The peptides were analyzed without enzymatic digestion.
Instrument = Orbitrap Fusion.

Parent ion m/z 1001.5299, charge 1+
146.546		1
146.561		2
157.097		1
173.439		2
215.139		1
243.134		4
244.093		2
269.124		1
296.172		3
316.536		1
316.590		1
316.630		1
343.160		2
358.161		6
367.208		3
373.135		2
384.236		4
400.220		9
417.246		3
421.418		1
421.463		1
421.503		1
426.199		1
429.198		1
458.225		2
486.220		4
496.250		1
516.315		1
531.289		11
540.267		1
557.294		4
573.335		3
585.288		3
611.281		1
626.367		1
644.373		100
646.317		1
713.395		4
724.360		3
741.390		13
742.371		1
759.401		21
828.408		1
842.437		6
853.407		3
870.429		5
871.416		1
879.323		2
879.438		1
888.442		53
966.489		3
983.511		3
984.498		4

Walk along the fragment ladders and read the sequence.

Taking the precursor at m/z 1001.5299 with its charge of 1+, we get a neutral mass of 1000.523 Da.

y ladder, starting at 19.018 for water plus a proton, read from the C-terminus:
y 417.246: +398.228 = residues left unassigned
y 516.315: +99.069 = V
y 573.335: +57.020 = G
y 644.373: +71.038 = A
y 759.401: +115.028 = D
y 888.442: +129.041 = E
Step from the last y ion to MH+: 113.09 = L/I

b series, read from the N-terminus, beginning at a proton (1.007):
b2 243.134: +242.127 = possibly E + L/I, or K + N
b3 358.161: +115.027 = D
b4 429.198: +71.037 = A
b5 486.220: +57.022 = G
b6 585.288: +99.068 = V
b7 741.390: +156.102 = R
b8 870.429: +129.039 = E
Last b ion to whole peptide (MH+, less water): 113.09 = L/I

It matches LEDAGVREL, which is 1000.519 Da by calculation. These steps cannot tell L from I.

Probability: 99%
Assigned peaks: y(3) (417.246) | y(4) (516.315) | y(5) (573.335) | y(6) (644.373) | y(7) (759.401) | y(8) (888.442) | b(2) (243.134) | b(3) (358.161) | b(4) (429.198) | b(5) (486.220) | b(6) (585.288) | b(7) (741.390) | b(8) (870.429) | y(6)-H2O (626.367) | y(7)-NH3 (742.371) | y(8)-NH3 (871.416) | b(7)-NH3 (724.360) | b(8)-NH3 (853.407) | a(2) (215.139) | a(5) (458.225) | a(6) (557.294) | a(7) (713.395) | a(8) (842.437) | precursor-H2O (983.511) | precursor-NH3 (984.498) | int. GV (157.097) | int. DAG (244.093) | int. DAGV (343.160) | int. EDAG (373.135) | int. AGVR (384.236)